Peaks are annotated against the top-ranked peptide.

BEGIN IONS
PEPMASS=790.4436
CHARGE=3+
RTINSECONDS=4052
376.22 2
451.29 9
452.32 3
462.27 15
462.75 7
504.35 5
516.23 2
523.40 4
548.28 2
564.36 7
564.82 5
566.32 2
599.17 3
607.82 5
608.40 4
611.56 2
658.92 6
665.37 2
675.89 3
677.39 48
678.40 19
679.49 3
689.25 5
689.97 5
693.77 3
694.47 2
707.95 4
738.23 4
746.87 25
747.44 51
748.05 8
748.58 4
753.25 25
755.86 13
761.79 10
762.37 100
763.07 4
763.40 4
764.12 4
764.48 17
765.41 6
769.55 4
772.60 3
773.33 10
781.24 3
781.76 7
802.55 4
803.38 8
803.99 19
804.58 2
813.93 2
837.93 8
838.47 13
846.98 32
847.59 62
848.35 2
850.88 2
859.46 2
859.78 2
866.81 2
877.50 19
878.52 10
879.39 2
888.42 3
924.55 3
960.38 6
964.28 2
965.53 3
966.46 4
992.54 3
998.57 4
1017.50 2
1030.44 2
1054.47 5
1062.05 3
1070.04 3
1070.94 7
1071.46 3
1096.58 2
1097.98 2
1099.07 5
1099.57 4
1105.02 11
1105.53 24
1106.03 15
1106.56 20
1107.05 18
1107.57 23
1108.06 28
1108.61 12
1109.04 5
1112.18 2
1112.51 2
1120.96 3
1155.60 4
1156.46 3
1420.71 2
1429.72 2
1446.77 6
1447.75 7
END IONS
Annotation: [(451.29, "y(1) +K[TMTpro]"), (677.39, "y(3) +PE"), (764.48, "y(4) +S"), (877.50, "y(5) +L"), (992.54, "y(6) +D"), (1155.60, "y(7) +Y"), (1446.77, "y(10) +GFS"), (376.22, "b(1) +[TMTpro]-A"), (462.27, "b(3)++ +K[TMTpro]D"), (607.82, "b(6)++ +GFS"), (746.87, "b(8)++ +YD"), (803.38, "b(9)++ +L"), (846.98, "b(10)++ +S"), (859.46, "y(5)-H2O"), (837.93, "b(10)-H2O++"), (452.32, "y(1) isotope"), (678.40, "y(3) isotope"), (765.41, "y(4) isotope"), (878.52, "y(5) isotope"), (1156.46, "y(7) isotope")]
Peptide: [TMTpro]-AK[TMTpro]DGFSYDLSPEK[TMTpro] [99%]
Bonds covered: 8 of 12
From protein: Vitamin B12 ABC transporter, B12-binding component BtuF (KY5_3634, A0A291QAK3)
Protein's organism: Streptomyces formicae
Observed mass: 2368.309 Da
Residues the ladder does not order: K2-D3, G4-S6, P11-E12

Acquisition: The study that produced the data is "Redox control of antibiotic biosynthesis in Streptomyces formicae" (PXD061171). Derived from Streptomyces formicae. Experimental condition: material: whole-cell biomass; medium: SFM agar; time: 5 days growth. Protein digestion was performed with trypsin. Acquisition: CID on Orbitrap Eclipse. Fragment tolerance: 0.5 m/z.